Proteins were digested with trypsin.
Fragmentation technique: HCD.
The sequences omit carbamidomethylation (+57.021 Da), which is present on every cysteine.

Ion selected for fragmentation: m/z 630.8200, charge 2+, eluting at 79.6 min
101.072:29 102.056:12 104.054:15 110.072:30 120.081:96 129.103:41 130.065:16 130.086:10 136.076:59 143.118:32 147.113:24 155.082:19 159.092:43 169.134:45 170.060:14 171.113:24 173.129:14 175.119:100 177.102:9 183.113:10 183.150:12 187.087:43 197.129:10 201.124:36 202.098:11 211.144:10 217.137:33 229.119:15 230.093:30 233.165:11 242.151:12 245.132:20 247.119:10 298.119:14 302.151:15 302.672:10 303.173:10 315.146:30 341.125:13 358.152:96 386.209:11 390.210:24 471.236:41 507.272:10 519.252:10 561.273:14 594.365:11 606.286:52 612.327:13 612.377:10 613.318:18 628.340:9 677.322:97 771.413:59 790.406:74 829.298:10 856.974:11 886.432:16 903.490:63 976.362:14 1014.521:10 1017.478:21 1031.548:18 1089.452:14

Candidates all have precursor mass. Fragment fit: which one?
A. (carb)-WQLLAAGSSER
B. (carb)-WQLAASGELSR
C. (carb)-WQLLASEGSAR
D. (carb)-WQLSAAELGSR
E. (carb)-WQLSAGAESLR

The answer is C.

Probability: 0.99
Fragment ions:
* 175.119 = y1
* 390.210 = y4
* 519.252 = y5
* 606.286 = y6
* 677.322 = y7
* 790.406 = y8
* 903.490 = y9
* 1031.548 = y10
* 230.093 = b1
* 358.152 = b2
* 471.236 = b3
* 1014.521 = y10-NH3
* 507.272 = y10-H2O^2+
* 341.125 = b2-NH3
* 202.098 = a1
* 242.151 = internal QL
* 101.072 = immonium Q
* 102.056 = immonium E
* 159.092 = immonium W